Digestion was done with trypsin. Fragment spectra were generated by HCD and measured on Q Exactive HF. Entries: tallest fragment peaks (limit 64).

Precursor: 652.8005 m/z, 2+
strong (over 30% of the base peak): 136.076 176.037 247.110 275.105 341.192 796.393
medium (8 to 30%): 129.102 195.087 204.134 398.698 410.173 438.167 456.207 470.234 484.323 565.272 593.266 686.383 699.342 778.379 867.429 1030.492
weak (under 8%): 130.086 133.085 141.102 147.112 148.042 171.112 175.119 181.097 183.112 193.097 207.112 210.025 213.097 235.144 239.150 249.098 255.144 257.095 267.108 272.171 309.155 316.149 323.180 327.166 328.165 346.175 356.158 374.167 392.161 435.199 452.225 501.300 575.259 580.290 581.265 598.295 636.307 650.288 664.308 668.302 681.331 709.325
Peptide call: [Formyl]-M[Oxidation]VYAPTQEHGK [fairly high]
Calculated monoisotopic mass: 1303.5867 Da
Precursor mass error: -0.2 ppm
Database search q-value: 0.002
Labelled peaks: 129.10 is y1-H2O; 130.09 is y1-NH3; 136.08 is imm. Y; 147.11 is y1; 148.04 is a1; 176.04 is b1; 195.09 is internal HG; 204.13 is y2; 247.11 is a2; 249.10 is internal EH-H2O; 257.10 is b2-H2O; 267.11 is internal EH; 275.11 is b2; 309.16 is internal PTQ-H2O; 323.18 is y3-H2O; 327.17 is internal PTQ; 341.19 is y3; 374.17 is b3-CH4SO; 398.70 is y7^2+; 410.17 is a3; 438.17 is b3; 452.23 is y4-H2O; 456.21 is internal PTQE; 470.23 is y4; 581.27 is y5-NH3; 593.27 is internal PTQEH; 598.30 is y5; 650.29 is internal PTQEHG; 681.33 is y6-H2O; 699.34 is y6; 778.38 is y7-H2O; 796.39 is y7; 867.43 is y8; 1030.49 is y9